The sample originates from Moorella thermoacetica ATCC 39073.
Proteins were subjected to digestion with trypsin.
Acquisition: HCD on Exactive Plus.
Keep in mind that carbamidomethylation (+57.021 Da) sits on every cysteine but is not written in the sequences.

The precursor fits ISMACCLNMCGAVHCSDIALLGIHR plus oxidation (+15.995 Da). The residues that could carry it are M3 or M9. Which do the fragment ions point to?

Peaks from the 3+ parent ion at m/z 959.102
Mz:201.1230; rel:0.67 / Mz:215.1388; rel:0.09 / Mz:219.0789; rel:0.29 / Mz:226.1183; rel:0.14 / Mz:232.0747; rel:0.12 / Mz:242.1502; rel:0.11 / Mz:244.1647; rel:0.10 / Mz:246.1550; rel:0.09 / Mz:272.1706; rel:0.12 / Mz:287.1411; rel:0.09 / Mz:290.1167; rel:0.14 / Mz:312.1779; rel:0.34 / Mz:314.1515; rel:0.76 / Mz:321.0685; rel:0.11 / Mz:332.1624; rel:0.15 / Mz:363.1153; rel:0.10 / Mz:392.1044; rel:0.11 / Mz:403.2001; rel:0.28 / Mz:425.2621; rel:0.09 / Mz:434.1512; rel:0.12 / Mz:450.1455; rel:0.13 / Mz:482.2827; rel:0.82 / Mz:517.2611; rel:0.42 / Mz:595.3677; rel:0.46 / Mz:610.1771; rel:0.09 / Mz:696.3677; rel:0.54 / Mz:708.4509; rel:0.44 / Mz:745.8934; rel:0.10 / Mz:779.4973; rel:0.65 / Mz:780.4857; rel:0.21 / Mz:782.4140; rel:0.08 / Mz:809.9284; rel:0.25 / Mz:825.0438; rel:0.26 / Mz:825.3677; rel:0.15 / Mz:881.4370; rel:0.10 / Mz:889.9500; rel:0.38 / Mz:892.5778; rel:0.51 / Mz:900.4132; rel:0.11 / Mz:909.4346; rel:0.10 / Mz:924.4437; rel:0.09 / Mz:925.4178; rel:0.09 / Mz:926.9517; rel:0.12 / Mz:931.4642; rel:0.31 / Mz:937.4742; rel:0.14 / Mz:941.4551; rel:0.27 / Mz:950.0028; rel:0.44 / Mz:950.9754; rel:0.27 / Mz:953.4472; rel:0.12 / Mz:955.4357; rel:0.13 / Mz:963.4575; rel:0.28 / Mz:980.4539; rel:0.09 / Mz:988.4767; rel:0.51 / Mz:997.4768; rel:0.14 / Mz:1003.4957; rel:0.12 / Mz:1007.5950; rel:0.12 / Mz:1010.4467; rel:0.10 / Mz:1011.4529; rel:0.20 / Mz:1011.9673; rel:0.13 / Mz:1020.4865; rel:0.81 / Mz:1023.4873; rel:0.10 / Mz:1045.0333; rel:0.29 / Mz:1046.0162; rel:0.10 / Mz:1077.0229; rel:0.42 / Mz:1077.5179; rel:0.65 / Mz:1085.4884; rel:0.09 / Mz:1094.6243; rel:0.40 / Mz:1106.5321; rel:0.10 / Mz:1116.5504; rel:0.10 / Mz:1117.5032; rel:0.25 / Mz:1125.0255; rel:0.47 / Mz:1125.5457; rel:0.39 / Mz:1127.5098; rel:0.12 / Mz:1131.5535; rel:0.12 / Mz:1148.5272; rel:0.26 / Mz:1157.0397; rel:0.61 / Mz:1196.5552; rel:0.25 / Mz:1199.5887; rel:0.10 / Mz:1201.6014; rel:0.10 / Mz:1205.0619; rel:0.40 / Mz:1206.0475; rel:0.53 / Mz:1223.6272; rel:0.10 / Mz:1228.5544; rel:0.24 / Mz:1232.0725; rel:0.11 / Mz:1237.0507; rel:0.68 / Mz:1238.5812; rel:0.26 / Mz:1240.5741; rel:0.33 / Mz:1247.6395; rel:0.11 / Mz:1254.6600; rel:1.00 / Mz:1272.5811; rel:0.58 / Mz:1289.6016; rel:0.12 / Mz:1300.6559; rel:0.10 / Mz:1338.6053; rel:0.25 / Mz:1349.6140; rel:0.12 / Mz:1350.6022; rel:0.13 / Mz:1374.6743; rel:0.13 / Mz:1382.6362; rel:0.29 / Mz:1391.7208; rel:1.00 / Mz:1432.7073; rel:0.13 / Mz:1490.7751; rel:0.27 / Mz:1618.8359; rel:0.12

Looking at y18(2+) at 1020.4865, y20(2+) at 1157.0397 and y21(2+) at 1237.0507, the match is with M9, not with M3. It sits on M9: ISMACCLNM(ox)CGAVHCSDIALLGIHR.

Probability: 99%
Labelled peaks: y2 (312.1779); y3 (425.2621); y4 (482.2827); y5 (595.3677); y6 (708.4509); y7 (779.4973); y8 (892.5778); y9 (1007.5950); y10 (1094.6243); y11 (1254.6600); y12 (1391.7208); y12(2+) (696.3677); y13 (1490.7751); y13(2+) (745.8934); y15 (1618.8359); y15(2+) (809.9284); y16(2+) (889.9500); y17(2+) (963.4575); y18(2+) (1020.4865); y19(2+) (1077.0229); y20(2+) (1157.0397); y21(2+) (1237.0507); y22(2+) (1272.5811); b2 (201.1230); b3 (332.1624); b4 (403.2001); y12-NH3 (1374.6743); y16-NH3(2+) (881.4370); y17-CH4SO(2+) (931.4642); y18-CH4SO(2+) (988.4767); y18-NH3(2+) (1011.9673); y20-NH3(2+) (1148.5272); y21-CH4SO(2+) (1205.0619); y21-NH3(2+) (1228.5544); y22-CH4SO(2+) (1240.5741); b3-H2O (314.1515); int(SM) (219.0789); int(AC) (232.0747); int(SMA) (290.1167); int(CC) (321.0685); int(MAC) (363.1153); int(ACC) (392.1044); int(CCL) (434.1512); int(SMAC) (450.1455); y19(2+) 13C (1077.5179)